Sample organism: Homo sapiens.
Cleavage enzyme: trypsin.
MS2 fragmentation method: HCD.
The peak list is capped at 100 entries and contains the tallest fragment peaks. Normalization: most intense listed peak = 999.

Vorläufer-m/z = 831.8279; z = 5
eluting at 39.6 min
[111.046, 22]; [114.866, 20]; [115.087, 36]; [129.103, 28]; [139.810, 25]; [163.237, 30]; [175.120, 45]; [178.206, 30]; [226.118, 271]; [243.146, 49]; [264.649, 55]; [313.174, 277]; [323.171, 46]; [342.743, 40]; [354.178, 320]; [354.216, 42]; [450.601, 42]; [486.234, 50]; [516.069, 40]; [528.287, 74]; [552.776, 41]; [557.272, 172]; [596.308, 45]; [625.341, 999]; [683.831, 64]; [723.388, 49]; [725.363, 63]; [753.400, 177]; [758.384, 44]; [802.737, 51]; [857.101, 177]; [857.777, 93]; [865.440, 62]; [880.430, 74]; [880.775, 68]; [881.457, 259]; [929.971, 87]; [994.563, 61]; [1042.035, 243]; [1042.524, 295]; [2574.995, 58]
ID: LSDHPPTLPLQQHQHQPQPPQYAPAPQQLQQPPQQR isolated at M+1 - uncertain / LSDHPPTLPLQQHQHQ[Deamidated]PQPPQYAPAPQQLQQPPQQR - outside chance
Peak assignments (top candidate):
175.120: y1
226.118: internal QP
264.649: y4++
313.174: y5++
323.171: internal PQP
354.178: internal QPQ
486.234: internal PPQY
528.287: y4
557.272: internal PPQYA
625.341: y5
753.400: y6
865.440: b15++
880.430: b23+++
881.457: y7
1042.035: b18++